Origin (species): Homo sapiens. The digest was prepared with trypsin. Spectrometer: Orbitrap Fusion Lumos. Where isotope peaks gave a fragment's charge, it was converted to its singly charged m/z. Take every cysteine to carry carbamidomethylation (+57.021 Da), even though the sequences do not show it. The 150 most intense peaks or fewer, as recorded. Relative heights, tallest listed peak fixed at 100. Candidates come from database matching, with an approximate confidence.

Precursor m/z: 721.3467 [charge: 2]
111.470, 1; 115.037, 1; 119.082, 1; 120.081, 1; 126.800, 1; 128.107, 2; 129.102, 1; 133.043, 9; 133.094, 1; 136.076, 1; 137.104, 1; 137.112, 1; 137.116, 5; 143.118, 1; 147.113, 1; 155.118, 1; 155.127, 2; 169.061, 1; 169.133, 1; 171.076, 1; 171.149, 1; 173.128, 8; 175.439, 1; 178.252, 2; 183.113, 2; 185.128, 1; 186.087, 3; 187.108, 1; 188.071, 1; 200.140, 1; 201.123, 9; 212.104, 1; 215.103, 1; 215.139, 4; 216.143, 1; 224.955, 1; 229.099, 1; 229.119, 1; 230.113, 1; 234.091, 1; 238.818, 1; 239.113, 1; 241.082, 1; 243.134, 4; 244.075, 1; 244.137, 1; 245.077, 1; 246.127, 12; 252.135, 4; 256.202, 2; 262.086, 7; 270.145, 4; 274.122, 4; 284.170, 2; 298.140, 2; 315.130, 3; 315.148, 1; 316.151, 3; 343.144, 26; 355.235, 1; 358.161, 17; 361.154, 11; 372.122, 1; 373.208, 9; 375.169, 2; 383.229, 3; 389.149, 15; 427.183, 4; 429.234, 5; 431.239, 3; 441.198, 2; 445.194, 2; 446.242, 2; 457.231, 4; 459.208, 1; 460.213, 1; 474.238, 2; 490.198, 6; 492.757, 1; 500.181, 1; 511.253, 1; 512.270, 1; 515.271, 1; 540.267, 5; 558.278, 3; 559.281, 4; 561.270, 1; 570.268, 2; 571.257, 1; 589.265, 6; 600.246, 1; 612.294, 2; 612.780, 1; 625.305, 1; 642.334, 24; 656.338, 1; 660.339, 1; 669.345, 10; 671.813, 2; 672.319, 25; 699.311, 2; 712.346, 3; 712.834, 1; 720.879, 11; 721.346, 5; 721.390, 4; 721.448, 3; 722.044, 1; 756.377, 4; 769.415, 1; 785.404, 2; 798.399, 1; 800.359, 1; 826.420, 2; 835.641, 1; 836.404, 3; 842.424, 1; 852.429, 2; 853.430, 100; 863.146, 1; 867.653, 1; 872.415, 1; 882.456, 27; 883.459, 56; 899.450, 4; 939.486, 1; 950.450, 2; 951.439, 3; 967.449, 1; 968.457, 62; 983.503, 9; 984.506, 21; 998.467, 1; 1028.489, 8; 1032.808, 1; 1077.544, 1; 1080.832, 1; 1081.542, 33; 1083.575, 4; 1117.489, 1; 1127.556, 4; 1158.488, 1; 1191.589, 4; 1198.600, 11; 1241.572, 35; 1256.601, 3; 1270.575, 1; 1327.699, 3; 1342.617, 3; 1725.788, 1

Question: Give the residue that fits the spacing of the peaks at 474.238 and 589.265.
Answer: The gap equals 115.027 and corresponds to aspartate (D), which has a residue mass of 115.027.

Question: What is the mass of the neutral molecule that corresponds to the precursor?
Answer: The value is 1440.679 Da, the product of (m/z − 1.00728) and 2.

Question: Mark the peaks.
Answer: [(120.08, "imm. F"), (133.04, "imm. C(cam)"), (137.12, "y1-H2O"), (155.13, "y1"), (173.13, "a2"), (183.11, "b2-H2O"), (201.12, "b2"), (212.10, "internal PN"), (229.12, "internal ID"), (234.09, "internal TC-CO"), (244.08, "internal TC-H2O"), (246.13, "internal CI-CO"), (262.09, "internal TC"), (274.12, "internal CI"), (284.17, "y2"), (343.14, "b3-H2O"), (361.15, "b3"), (375.17, "internal TCI"), (389.15, "internal CID"), (431.24, "y3"), (446.24, "a4"), (474.24, "b4"), (490.20, "internal TCID"), (561.27, "a5"), (570.27, "internal PNPNF"), (571.26, "b5-H2O"), (589.27, "b5"), (612.78, "y10-NH3²⁺"), (625.31, "y5-NH3"), (642.33, "y5"), (671.81, "y11²⁺"), (699.31, "internal PNPNFE"), (712.35, "p-H2O²⁺"), (712.83, "p-NH3²⁺"), (721.35, "p²⁺"), (756.38, "y6"), (800.36, "b7"), (836.40, "y7-NH3"), (853.43, "y7"), (950.45, "y8-H2O"), (951.44, "y8-NH3"), (968.46, "y8"), (1081.54, "y9"), (1241.57, "y10"), (1342.62, "y11")]

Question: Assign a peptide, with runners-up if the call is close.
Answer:
  VTCIDPNPNFEK(+8.01) - secure

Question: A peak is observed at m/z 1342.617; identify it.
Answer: The peak at m/z 1342.617 comes from y11, that is, the last 11 residues (TCIDPNPNFEK), charge 1+.

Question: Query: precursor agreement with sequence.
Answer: Expected m/z 721.3472; deviation -0.7 ppm.

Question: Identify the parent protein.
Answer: Thiol S-methyltransferase TMT1A (TMT1A, Q9H8H3), residues 94 to 105.

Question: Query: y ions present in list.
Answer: y1, y2, y3, y5, y6, y7, y8, y9, y10 and y11.